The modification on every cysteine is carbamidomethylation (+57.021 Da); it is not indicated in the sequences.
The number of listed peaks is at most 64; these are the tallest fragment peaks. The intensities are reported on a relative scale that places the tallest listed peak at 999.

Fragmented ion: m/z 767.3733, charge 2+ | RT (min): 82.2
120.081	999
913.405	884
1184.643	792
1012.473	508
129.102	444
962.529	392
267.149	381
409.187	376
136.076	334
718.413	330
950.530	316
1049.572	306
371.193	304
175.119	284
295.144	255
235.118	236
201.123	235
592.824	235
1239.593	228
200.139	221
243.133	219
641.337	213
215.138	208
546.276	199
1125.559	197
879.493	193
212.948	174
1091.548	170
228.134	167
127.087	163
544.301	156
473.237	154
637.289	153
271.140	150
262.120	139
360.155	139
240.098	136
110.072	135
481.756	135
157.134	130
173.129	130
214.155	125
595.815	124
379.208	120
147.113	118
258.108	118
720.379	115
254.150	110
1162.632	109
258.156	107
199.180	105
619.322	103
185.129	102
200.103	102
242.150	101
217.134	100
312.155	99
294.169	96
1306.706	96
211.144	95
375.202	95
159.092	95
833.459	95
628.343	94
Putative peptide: FFNLVFEEEFGR [99%]
Monoisotopic mass: 1532.7300 Da; Share of listed intensity explained: 32%; From protein: Eukaryotic translation initiation factor 3 subunit I (DPMN_105001, A0A9D4HBJ0); Protein's organism: Dreissena polymorpha
Annotated peaks: 175.119 [y1], 379.208 [y3], 637.289 [y5], 913.405 [y7], 1012.473 [y8], 1125.559 [y9], 1239.593 [y10], 295.144 [b2], 409.187 [b3], 267.149 [a2], 375.202 [int FNL], 120.081 [Imm-F]

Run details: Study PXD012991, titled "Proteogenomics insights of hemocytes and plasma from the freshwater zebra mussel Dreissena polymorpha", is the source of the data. The sample is from Dreissena polymorpha. Proteolysis was carried out with trypsin. Analysis was carried out on Q Exactive.